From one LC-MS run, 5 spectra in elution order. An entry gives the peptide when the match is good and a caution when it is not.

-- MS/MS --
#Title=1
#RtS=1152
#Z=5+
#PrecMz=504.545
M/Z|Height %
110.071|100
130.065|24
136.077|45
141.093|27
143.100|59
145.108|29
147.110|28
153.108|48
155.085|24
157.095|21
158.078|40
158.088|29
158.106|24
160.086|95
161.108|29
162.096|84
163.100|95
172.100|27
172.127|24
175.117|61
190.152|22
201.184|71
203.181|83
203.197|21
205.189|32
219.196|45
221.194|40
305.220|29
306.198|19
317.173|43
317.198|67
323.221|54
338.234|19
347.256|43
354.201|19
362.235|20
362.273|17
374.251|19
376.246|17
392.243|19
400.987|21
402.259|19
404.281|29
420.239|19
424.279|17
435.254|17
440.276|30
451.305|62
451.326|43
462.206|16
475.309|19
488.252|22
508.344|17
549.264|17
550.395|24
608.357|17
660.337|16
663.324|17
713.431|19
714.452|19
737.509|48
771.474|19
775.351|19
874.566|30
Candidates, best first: no reliable match
Precursor neutral mass: 2517.689 Da

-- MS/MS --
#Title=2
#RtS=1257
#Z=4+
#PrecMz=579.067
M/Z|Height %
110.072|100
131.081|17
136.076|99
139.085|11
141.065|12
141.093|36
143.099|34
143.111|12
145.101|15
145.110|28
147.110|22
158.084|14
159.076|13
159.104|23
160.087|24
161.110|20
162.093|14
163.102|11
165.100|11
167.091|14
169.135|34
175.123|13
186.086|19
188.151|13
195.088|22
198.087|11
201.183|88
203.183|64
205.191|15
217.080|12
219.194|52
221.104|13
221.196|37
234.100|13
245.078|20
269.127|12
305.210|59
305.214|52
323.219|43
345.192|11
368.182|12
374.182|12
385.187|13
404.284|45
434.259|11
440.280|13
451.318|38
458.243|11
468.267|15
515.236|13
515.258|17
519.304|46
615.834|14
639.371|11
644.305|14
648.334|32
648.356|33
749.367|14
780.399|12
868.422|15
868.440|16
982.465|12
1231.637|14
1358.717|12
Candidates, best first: not identified
Precursor neutral mass: 2312.239 Da

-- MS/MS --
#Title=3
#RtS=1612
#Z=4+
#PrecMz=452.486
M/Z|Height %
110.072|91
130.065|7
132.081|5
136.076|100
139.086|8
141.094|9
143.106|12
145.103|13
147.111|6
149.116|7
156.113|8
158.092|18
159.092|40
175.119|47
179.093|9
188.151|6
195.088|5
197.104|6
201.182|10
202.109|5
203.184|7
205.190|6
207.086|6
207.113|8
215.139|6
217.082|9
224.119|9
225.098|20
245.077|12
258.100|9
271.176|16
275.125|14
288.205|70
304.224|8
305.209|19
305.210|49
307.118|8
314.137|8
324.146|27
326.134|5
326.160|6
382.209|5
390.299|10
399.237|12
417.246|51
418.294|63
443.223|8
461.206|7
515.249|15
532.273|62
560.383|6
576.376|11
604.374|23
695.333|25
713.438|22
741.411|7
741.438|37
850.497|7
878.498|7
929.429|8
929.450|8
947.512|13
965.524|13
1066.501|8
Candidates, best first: not identified
Precursor neutral mass: 1805.915 Da

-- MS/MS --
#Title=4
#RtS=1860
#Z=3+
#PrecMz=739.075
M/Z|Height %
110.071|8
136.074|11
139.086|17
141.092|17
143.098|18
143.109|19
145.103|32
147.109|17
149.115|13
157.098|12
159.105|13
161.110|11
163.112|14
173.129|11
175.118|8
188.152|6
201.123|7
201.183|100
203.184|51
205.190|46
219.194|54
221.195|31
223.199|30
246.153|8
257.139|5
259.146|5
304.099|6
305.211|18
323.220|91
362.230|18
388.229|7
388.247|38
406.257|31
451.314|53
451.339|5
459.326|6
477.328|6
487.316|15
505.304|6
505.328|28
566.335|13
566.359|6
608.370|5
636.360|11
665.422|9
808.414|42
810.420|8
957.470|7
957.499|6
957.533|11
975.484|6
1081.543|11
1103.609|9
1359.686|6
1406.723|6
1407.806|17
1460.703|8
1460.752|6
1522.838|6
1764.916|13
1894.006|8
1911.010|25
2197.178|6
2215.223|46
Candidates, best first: none found
Precursor neutral mass: 2214.203 Da

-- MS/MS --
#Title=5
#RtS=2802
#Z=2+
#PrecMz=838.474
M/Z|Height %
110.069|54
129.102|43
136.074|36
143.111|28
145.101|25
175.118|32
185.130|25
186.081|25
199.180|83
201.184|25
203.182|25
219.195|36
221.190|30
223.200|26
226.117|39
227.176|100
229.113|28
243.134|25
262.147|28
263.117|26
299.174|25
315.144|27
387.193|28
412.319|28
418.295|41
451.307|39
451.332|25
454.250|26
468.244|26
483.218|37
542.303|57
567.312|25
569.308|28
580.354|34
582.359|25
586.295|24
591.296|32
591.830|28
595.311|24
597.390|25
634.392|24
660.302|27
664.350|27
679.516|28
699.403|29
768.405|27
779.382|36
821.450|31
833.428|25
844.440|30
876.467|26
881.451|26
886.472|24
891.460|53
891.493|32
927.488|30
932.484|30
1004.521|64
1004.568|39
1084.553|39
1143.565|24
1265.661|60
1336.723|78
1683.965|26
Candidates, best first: not identified
Precursor neutral mass: 1674.933 Da

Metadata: The sample under study is from Felis catus. Cats were orally infected with Toxoplasma gondii PRU cysts or given PBS, and six organs were harvested on day 7 post-infection. iTRAQ 8-plex proteomics compared infected and control cats in each organ. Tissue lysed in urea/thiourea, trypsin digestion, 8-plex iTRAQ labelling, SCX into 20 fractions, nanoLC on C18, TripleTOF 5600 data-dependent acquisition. Proteolysis: trypsin. Acquisition was done on TripleTOF 5600.